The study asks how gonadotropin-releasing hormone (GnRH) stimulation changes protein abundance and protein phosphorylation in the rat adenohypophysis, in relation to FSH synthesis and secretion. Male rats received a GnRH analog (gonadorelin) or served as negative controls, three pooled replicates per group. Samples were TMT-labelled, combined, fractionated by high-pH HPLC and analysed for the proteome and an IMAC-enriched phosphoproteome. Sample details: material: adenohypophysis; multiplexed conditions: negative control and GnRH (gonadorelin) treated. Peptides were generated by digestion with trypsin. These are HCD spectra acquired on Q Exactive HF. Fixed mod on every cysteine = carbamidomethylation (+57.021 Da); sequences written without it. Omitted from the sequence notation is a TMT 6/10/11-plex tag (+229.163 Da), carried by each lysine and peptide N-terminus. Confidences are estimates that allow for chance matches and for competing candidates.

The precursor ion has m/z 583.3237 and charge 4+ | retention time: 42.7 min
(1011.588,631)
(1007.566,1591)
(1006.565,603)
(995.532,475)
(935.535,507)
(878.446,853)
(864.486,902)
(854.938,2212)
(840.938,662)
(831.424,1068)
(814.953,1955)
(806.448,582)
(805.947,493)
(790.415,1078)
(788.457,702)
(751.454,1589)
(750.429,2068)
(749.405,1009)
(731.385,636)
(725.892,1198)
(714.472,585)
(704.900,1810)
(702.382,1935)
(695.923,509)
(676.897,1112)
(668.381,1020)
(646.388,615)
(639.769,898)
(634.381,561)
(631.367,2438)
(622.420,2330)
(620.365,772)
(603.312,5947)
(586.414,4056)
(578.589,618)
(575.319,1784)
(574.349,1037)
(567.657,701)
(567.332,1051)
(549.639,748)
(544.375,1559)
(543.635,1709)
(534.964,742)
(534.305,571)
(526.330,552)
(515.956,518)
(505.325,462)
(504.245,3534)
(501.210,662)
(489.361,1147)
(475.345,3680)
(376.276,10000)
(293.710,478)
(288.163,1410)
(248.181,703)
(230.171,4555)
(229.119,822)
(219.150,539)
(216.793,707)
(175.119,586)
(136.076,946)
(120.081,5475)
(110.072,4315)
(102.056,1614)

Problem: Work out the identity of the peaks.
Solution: y1 +K = 376.276, y2 +V = 475.345, y3 +F = 622.420, y4 +E = 751.454, y6 +DE = 995.532, y7++ +K = 676.897, y8++ +F = 750.429, y9++ +E = 814.953, y9+++ = 543.635, y10++ +V = 864.486, b3 +GCG = 504.245, b4 +V = 603.312, b5 +V = 702.382, b6 +E = 831.424, b8++ +FK = 668.381, b9++ +D = 725.892, b10++ +E = 790.415, b11++ +E = 854.938, y9-H2O++ = 805.947, y9-NH3++ = 806.448, a4 = 575.319, internal-VE = 229.119, internal-FKD = 620.365, internal-EFK = 634.381, internal-EFKD = 749.405, imm E = 102.056, imm F = 120.081, whole tag = 230.171

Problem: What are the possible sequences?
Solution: GCGVVEFKDEEFVK
Assignment confidence: 0.99

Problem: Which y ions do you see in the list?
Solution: y1, y2, y3, y4, y6, y7, y8, y9 and y10.

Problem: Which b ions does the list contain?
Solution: b3, b4, b5, b6, b8, b9, b10 and b11.

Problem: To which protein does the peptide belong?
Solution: Myelin expression factor 2 (Myef2, A0A0G2K402), residues 133 to 146; it is shared, with other genes numbering 1.